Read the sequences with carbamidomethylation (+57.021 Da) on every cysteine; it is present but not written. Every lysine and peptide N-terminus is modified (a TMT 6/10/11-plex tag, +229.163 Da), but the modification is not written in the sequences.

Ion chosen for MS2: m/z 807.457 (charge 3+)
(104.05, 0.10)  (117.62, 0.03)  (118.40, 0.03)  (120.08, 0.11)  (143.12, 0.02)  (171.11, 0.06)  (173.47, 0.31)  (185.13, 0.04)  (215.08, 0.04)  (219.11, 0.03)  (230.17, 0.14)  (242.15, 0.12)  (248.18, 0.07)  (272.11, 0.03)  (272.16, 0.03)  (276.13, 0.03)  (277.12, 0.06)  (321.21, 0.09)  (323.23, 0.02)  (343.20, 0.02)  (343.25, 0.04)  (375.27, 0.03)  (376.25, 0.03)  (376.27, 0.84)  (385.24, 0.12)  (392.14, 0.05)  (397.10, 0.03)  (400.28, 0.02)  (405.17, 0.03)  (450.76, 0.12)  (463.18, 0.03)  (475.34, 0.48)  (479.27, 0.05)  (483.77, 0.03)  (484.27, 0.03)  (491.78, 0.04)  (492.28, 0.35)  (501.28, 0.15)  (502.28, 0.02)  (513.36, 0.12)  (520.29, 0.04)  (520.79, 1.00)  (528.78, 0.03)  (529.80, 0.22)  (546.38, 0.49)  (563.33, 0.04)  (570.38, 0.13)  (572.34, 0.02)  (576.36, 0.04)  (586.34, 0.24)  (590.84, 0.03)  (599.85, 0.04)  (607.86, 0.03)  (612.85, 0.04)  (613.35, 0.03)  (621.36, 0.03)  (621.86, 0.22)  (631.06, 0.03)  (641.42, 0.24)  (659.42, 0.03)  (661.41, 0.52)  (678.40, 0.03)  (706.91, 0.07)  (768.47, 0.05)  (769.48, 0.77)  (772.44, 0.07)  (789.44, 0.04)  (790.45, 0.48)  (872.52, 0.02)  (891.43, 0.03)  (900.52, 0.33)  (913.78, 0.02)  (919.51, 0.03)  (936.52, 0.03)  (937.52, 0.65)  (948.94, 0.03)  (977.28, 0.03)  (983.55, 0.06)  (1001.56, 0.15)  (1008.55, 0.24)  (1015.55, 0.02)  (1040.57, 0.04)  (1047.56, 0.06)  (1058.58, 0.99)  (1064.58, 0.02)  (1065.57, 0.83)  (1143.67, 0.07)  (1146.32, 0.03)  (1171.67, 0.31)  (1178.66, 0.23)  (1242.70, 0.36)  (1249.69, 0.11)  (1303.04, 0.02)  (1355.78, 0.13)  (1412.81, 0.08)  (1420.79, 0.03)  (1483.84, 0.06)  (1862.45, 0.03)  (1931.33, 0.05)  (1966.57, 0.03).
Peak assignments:
immonium M 104.05
immonium F 120.08
int. GI-CO 143.12
int. GI 171.11
int. LA 185.13
int. AF 219.11
tag ion 230.17
int. IGA 242.15
int. TGL 272.16
int. GAF 276.13
int. FE 277.12
int. TGLA 343.20
b1 343.25
y1 376.27
int. FEN(+0.98) 392.14
b2 400.28
int. GAFE 405.17
int. AFEN(+0.98) 463.18
y2 475.34
b3 513.36
y3 546.38
b4 570.38
b5 641.42
y4 661.41
b6 769.48
y5-H2O 772.44
y5 790.45
a7 872.52
b7 900.52
y6-H2O 919.51
y6 937.52
b8-H2O 983.55
b8 1001.56
y7 1008.55
b9-H2O 1040.57
y8-H2O 1047.56
b9 1058.58
y8 1065.57
a10 1143.67
b10 1171.67
y9 1178.66
b11 1242.70
y10 1249.69
b12 1355.78
b13 1412.81
b14 1483.84
Leading candidate: IGIGAQMTGLALGAFEN(+0.98)AVK
Conf.: high
Runners-up: none
Modifications: deamidation on N17
Theoretical neutral mass: 2419.3551 Da
Bond coverage: 19 of 19
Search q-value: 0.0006
Species: Chaetomium thermophilum
Observed mass: 2419.349 Da
Order not fixed by the main ion series: none

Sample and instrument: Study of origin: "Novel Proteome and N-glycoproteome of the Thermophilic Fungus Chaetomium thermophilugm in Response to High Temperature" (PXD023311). Sampled organism(s): Thermochaetoides thermophila. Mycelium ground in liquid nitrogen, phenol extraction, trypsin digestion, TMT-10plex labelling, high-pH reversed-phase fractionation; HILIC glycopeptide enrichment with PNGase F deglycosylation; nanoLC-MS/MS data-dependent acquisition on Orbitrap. The sample: strain: CGMCC 3.17990; material: mycelium; medium: CCM medium; time: 3 days growth; temperature: 30, 50 and 55 °C mixed in one TMT set; fraction: 16. Proteins were cut into peptides with trypsin. Peptides were fragmented with HCD and the spectra were recorded on Q Exactive Plus.